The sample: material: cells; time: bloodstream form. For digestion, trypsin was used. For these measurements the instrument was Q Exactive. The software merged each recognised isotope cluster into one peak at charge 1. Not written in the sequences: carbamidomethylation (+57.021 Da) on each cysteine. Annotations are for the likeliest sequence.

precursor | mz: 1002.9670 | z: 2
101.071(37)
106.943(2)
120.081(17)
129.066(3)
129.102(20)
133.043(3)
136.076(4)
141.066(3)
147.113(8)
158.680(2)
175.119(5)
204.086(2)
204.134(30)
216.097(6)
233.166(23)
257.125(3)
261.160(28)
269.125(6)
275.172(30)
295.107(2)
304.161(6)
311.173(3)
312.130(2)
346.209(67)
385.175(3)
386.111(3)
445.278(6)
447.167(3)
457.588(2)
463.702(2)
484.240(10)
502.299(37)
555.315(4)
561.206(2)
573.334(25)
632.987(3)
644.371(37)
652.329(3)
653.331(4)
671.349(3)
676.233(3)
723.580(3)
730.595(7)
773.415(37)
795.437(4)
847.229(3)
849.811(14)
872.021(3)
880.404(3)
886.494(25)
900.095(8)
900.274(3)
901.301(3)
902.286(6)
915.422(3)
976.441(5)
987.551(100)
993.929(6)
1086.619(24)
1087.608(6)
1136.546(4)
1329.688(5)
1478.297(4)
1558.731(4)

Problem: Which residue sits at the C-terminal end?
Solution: Lysine, written K.

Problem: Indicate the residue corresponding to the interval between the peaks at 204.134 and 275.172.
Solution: The observed gap, 71.038, agrees with the residue mass of alanine (A), 71.037.

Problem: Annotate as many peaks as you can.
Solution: [(101.071, "Imm-Q"), (129.066, "int AG"), (129.102, "y1-H2O"), (133.043, "Imm-C(cam)"), (141.066, "b2-H2O"), (147.113, "y1"), (204.134, "y2"), (216.097, "int SQ"), (269.125, "b3-H2O"), (275.172, "y3"), (346.209, "y4"), (445.278, "y5"), (447.167, "b4"), (502.299, "y6"), (561.206, "b5"), (573.334, "y7"), (644.371, "y8"), (676.233, "b6"), (773.415, "y9"), (886.494, "y10"), (901.301, "b8-H2O"), (902.286, "b8-NH3"), (915.422, "y18-NH3 2+"), (987.551, "y11"), (1086.619, "y12"), (1329.688, "y14")]

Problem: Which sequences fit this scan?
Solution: ASQCNDNEVTLEAAGVAAGK
Probability: 0.99

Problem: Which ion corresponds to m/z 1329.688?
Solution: The annotation at m/z 1329.688 is y14, which stands for the last 14 residues (NEVTLEAAGVAAGK), charge 1+.

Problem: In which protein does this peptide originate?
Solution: Ubiquitin carboxyl-terminal hydrolase (Tb04.30O21.180, Q583H3), residues 48 to 67.

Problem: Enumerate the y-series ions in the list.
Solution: y1, y2, y3, y4, y5, y6, y7, y8, y9, y10, y11, y12 and y14.

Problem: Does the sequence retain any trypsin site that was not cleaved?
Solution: None.